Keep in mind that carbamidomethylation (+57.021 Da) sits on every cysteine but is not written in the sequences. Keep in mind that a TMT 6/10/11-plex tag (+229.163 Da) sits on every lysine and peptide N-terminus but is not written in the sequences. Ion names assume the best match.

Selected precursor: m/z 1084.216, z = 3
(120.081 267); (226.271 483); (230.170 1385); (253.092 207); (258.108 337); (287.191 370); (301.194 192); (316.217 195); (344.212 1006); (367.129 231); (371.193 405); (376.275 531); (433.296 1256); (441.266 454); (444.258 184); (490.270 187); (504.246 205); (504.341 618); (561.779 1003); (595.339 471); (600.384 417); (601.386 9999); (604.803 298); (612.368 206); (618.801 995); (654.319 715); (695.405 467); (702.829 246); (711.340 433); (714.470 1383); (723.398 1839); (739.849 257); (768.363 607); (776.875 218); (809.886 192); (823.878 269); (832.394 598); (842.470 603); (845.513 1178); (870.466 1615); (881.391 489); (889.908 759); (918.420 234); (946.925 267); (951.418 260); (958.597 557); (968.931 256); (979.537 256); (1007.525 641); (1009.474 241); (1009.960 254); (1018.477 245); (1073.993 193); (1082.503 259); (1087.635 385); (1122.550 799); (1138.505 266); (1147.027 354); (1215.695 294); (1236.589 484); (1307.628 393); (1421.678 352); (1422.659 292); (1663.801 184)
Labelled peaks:
601.386 y4
723.398 b6
870.466 b7
230.170 tag ion
714.470 y5
433.296 y2
845.513 y6
344.212 b2
561.779 b9^2
618.801 b10^2
1122.550 b9
889.908 b16^2
654.319 b11^2
1007.525 b8
768.363 b14^2
842.470 a7
832.394 b15^2
958.597 y7
376.275 y1
881.391 b16-NH3^2
1236.589 b10
595.339 b5
695.405 a6
441.266 b3
711.340 b12^2
371.193 internal QEI
1307.628 b11
1087.635 y8
287.191 b1
1147.027 b21^2
1421.678 b12
258.108 internal QE
1215.695 y9
823.878 b15-NH3^2
120.081 imm(F)
1138.505 b21-NH3^2
1082.503 b20^2
739.849 b13^2
968.931 b18^2
1009.960 b19-NH3^2
702.829 b12-NH3^2
1018.477 b19^2
1009.474 b19-H2O^2
918.420 b17^2
253.092 internal HD
316.217 a2
1073.993 b20-NH3^2
301.194 y4^2
Putative peptide: GGPPGQFHDNANGGQN[+0.9840]GTVQEIMIPAGK (prob. 0.99)
Molecular formula: C134[13C]8H222N38[15N]2O45S; Calculated mass: 3249.6243 Da; Protein match: Far upstream element-binding protein 2 (KHSRP, Q92945); Residues: 217-244; Taxon: Homo sapiens; Order taken from the database: P4-G5, P25-A26

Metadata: The sample was sourced from Homo sapiens. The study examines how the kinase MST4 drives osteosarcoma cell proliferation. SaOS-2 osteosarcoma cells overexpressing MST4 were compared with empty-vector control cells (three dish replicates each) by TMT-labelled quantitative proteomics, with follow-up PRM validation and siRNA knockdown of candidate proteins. Experimental condition: strain: SaOS-2; material: osteosarcoma cells; tmt mix: MST4 overexpression and empty vector control, three replicates each. Protease for the digest: trypsin. Instrument: Orbitrap Fusion (fragmentation by HCD).